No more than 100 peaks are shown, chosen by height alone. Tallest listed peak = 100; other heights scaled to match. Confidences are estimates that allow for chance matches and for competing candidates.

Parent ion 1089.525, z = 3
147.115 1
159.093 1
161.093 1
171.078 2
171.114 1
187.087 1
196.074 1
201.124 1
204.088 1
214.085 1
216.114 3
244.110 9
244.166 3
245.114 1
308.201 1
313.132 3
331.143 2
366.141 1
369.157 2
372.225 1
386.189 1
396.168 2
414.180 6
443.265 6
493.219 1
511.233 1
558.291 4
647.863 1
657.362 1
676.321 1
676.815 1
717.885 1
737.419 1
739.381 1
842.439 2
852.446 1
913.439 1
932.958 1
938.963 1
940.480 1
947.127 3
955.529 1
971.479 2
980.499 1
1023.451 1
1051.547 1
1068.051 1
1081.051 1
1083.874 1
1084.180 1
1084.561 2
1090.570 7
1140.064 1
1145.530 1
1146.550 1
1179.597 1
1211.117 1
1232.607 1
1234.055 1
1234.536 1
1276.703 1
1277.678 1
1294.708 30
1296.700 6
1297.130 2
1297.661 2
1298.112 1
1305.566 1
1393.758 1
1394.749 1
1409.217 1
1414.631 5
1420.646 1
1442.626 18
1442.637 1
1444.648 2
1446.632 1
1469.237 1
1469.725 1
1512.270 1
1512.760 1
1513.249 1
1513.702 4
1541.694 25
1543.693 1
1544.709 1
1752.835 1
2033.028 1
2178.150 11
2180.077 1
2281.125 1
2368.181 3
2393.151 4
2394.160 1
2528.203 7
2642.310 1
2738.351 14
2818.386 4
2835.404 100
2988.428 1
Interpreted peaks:
mz,ion
147.115,y_1
244.166,y_2
372.225,y_3
443.265,y_4
558.291,y_5
657.362,y_6
842.439,y_8
971.479,y_9
1084.561,y_10
1294.708,y_12
647.863,y_12++
1393.758,y_13
938.963,y_17++
2033.028,y_18
2281.125,y_20
2368.181,y_21
2528.203,y_22
2738.351,y_24
2835.404,y_25
244.110,b_2
331.143,b_3
739.381,b_7
1276.703,y_12-H2O
1277.678,y_12-NH3
2818.386,y_25-NH3
1409.217,y_25-H2O++
313.132,b_3-H2O
414.180,b_4-H2O
511.233,b_5-H2O
216.114,a_2
1083.874,prec-NH3+++
308.201,PPI internal
159.093,Imm-W
245.114,b_2 iso1
Assignment: GWSTPPIC[+57.0215]SFTK[+27.9949]GEC[+57.0215]HVPILEANVDAQPK (probable)
PTMs: carbamidomethylation on C8, formylation on K12 and carbamidomethylation on C15; Formula: C144H220N38O45S2; Calculated monoisotopic mass: 3265.5536 Da; Matched intensity: 62%; Bonds covered: 20 of 28; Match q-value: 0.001

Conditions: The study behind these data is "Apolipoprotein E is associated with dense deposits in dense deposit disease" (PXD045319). This one is from Homo sapiens. Sample conditions: material: laser-microdissected glomeruli (FFPE kidney biopsy); clinical group: C3 glomerulonephritis. The digest was prepared with trypsin.